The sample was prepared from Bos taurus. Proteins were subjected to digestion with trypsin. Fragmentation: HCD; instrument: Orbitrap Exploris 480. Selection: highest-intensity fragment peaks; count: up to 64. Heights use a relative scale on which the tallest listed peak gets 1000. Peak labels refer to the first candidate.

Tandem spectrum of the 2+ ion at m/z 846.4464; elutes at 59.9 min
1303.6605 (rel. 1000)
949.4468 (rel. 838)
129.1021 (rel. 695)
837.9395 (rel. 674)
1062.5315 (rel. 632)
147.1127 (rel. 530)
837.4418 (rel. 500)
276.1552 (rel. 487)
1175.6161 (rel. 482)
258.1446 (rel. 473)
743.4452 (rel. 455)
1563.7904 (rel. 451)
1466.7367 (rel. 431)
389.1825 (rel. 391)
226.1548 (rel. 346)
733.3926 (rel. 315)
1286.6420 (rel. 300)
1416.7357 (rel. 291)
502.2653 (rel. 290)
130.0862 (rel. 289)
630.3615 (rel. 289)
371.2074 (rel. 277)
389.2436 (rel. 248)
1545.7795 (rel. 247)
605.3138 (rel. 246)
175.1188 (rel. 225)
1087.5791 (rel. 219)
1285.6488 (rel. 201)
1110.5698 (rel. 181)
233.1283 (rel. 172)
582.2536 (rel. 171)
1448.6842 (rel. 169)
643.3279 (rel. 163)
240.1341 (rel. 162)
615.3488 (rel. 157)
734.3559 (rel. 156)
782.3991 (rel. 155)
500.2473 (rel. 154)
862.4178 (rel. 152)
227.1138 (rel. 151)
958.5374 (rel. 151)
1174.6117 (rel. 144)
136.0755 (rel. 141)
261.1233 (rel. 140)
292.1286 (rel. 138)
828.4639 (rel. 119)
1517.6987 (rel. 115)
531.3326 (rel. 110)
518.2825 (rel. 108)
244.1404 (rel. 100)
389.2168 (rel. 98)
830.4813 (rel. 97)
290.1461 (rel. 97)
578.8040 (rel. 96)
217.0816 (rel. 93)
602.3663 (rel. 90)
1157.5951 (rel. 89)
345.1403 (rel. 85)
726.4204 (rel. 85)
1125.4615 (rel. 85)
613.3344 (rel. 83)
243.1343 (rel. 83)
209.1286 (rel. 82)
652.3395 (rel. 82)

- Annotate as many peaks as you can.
  147.1127 y1 +K; 276.1552 y2 +E; 389.2436 y3 +I; 518.2825 y4 +E; 605.3138 y5 +S; 734.3559 y6 +E; 862.4178 y7 +Q; 949.4468 y8 +S; 1062.5315 y9 +I; 1175.6161 y10 +L; 1466.7367 y12 +YQ; 1563.7904 y13 +P; 782.3991 y13^2; 226.1548 b2 +KP; 389.2168 b3 +Y; 630.3615 b5 +QL; 743.4452 b6 +I; 830.4813 b7 +S; 958.5374 b8 +Q; 1087.5791 b9 +E; 1174.6117 b10 +S; 1303.6605 b11 +E; 1416.7357 b12 +I; 1545.7795 b13 +E; 129.1021 y1-18; 130.0862 y1-17; 258.1446 y2-18; 209.1286 b2-17; 371.2074 b3-18; 500.2473 b4-17; 613.3344 b5-17; 726.4204 b6-17; 578.8040 b10-18^2; 1285.6488 b11-18; 643.3279 b11-18^2; 602.3663 a5; 837.4418 precursor-18^2; 837.9395 precursor-17^2; 217.0816 int ES; 233.1283 int PY-28; 243.1343 int EI; 261.1233 int PY; 292.1286 int YQ; 345.1403 int SQE; 389.1825 int PYQ; 502.2653 int PYQL; 615.3488 int PYQLI; 136.0755 immonium Y; 1286.6420 b11-18 13C

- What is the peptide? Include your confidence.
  {"KPYQLISQESEIEK": "99%"}

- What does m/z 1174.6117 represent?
  At m/z 1174.6117 the ion is b10, which denotes the first 10 residues (KPYQLISQES), charge 1+.